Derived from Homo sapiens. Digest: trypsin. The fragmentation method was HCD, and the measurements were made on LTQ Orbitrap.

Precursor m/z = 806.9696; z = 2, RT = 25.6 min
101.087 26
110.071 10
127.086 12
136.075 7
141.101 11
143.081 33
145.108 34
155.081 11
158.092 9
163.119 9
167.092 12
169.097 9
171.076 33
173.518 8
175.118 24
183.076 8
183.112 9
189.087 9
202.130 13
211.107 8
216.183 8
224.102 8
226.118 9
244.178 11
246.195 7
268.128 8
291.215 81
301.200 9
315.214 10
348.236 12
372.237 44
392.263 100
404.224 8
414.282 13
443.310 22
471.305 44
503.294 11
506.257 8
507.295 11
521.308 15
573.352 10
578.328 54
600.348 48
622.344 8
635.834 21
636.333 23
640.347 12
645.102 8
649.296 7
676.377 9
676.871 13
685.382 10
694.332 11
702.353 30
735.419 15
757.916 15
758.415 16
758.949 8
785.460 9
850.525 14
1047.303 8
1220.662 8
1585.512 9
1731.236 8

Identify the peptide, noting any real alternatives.
(itraq4)-VQVEYK(itraq4)GETK(itraq4) (confident, 99%)

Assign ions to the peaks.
{"y1": 291.22, "y2": 392.26, "y3": 521.31, "y4": 578.33, "y5": 850.53, "y6^2+": 507.30, "y9^2+": 685.38, "b1": 244.18, "b2": 372.24, "b3": 471.31, "b4": 600.35, "y3-H2O": 503.29, "y9-H2O^2+": 676.38, "y9-NH3^2+": 676.87, "a1": 216.18, "a3": 443.31, "Imm-Y": 136.08, "intact tag": 145.11}

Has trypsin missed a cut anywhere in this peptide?
Total missed: 1 (after K6).

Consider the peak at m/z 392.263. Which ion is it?
At m/z 392.263 the ion is y2, which denotes the last 2 residues (TK), charge 1+.